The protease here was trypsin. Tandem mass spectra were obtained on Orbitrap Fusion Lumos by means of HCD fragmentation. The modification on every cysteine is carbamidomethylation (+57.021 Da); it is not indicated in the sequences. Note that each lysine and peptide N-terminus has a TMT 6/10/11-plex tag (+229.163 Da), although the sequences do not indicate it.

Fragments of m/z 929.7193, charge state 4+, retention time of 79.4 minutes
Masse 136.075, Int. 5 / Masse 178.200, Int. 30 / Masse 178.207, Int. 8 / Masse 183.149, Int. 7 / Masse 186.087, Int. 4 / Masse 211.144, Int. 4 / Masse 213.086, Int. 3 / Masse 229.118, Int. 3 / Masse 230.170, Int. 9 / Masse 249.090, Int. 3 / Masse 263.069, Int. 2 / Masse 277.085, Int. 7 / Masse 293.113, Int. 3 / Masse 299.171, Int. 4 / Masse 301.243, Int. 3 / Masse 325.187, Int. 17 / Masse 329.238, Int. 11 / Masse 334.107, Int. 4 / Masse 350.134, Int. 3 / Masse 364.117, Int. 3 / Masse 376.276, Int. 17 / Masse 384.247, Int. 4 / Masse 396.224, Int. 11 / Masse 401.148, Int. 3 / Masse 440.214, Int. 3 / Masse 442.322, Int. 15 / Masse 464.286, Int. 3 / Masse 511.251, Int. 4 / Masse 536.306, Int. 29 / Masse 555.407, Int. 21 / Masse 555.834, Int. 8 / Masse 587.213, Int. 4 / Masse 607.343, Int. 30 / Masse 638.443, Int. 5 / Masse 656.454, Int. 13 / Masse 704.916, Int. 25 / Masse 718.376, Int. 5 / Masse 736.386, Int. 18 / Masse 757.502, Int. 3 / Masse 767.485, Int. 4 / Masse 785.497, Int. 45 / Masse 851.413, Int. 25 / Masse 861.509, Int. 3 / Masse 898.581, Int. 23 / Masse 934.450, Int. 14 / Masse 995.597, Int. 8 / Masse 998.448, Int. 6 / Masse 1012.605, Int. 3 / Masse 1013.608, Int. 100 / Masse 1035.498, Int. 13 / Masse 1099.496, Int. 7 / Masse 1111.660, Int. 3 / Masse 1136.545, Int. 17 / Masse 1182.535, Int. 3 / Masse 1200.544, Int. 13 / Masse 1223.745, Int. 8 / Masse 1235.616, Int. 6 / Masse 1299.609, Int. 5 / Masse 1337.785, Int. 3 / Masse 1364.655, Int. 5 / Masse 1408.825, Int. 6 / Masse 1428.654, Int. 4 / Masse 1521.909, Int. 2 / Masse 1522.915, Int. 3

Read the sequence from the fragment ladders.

Charge 4+ and m/z 929.7193 put the neutral mass of the precursor at 3714.848 Da.

For the y series, read from the C-terminus and start from water plus a proton (19.018):
y1 376.276: +357.258 = K(+229.16)
y2 536.306: +160.030 = C(+57.02)
y3 607.343: +71.037 = A
y4 736.386: +129.043 = E
y5 851.413: +115.027 = D
y6 998.448: +147.035 = M(+15.99)
y7 1099.496: +101.048 = T
y8 1200.544: +101.048 = T
y9 1299.609: +99.065 = V
y10 1428.654: +129.045 = E
From the last y ion to the whole peptide (MH+): 2287.20 = an unresolved gap

In the b series, reading runs from the N-terminus and begins at a proton (1.007):
b1 329.238: +328.231 = V with the terminal +229.16
b2 442.322: +113.084 = L/I
b3 555.407: +113.085 = L/I
b4 656.454: +101.047 = T
b5 785.497: +129.043 = E
b6 898.581: +113.084 = L/I
b7 1013.608: +115.027 = D
b9 1223.745: +210.137 = a mass that would fit L/I + P
b10 1337.785: +114.040 = N
b11 1408.825: +71.040 = A
b12 1521.909: +113.084 = L/I

Joining the ladders at b 1521.909 and y 1428.654: 766.30 = an unresolved gap

These steps get as far as VLLTELD(210.137 Da)NAL(766.30 Da)EVTTM[Oxidation]DEACK, leaving the gaps open. Each L may be isoleucine.

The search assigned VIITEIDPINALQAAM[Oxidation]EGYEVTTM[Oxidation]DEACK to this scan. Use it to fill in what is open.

- PI: calculated 210.137, observed 210.137
- QAAM[Oxidation]EGY: calculated 766.296, observed 766.30
Whole peptide: calculated 3714.845 Da, measured 3714.848.

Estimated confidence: 0.99
Peak assignments:
m/z 136.075: immonium Y
m/z 183.149: int PI-CO
m/z 186.087: int NA
m/z 211.144: int PI
m/z 213.086: int DP
m/z 229.118: int ID
m/z 230.170: cleaved tag
m/z 249.090: int TM[Oxidation]
m/z 263.069: int M[Oxidation]D
m/z 277.085: int M[Oxidation]E
m/z 293.113: int YE
m/z 299.171: int INA
m/z 301.243: a1
m/z 325.187: int PIN
m/z 329.238: b1
m/z 334.107: int M[Oxidation]EG
m/z 350.134: int EGY
m/z 364.117: int TM[Oxidation]D
m/z 376.276: y1
m/z 396.224: int PINA
m/z 440.214: int DPIN
m/z 442.322: b2
m/z 536.306: y2
m/z 555.407: b3
m/z 607.343: y3
m/z 638.443: b4-H2O
m/z 656.454: b4
m/z 718.376: y4-H2O
m/z 736.386: y4
m/z 757.502: a5
m/z 767.485: b5-H2O
m/z 785.497: b5
m/z 851.413: y5
m/z 898.581: b6
m/z 934.450: y6-CH4SO
m/z 995.597: b7-H2O
m/z 998.448: y6
m/z 1013.608: b7
m/z 1035.498: y7-CH4SO
m/z 1099.496: y7
m/z 1136.545: y8-CH4SO
m/z 1182.535: y8-H2O
m/z 1200.544: y8
m/z 1223.745: b9
m/z 1235.616: y9-CH4SO
m/z 1299.609: y9
m/z 1337.785: b10
m/z 1364.655: y10-CH4SO
m/z 1408.825: b11
m/z 1428.654: y10
m/z 1521.909: b12
m/z 1522.915: b12 13C